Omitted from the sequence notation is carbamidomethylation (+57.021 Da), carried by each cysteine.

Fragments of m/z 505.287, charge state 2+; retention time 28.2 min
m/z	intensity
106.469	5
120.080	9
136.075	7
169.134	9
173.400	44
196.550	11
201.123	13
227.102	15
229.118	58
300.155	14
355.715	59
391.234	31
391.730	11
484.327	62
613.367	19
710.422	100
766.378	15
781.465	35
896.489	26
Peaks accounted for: 484.327 y4 | 613.367 y5 +E | 710.422 y6 +P | 355.715 y6++ | 781.465 y7 +A | 391.234 y7++ | 896.489 y8 +D | 229.118 b2 +LD | 300.155 b3 +A | 201.123 a2 | 227.102 int PE
Candidate sequences:
1. LDAPEPVLR, probability 99%
PTMs: none; Elemental formula: C45H76N12O14; Intensity explained: 80%; Cleavages seen: 5 of 8; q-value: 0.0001; Source protein: Putative xanthine dehydrogenase subunit A (pucA, A0A0D8FWN5); Location: 67-75; Organism: Ferrimicrobium acidiphilum; Neutral mass: 1008.559 Da

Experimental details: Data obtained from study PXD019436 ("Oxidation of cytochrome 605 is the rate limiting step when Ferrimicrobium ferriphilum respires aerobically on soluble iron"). Source species: Ferrimicrobium acidiphilum DSM 19497. Experimental condition: run type: fraction series; strain: DSM 19497; material: cells; fraction: basic reverse phase fraction 05. Proteolytic enzyme: trypsin. Precursors were fragmented using HCD; instrument: Orbitrap Fusion.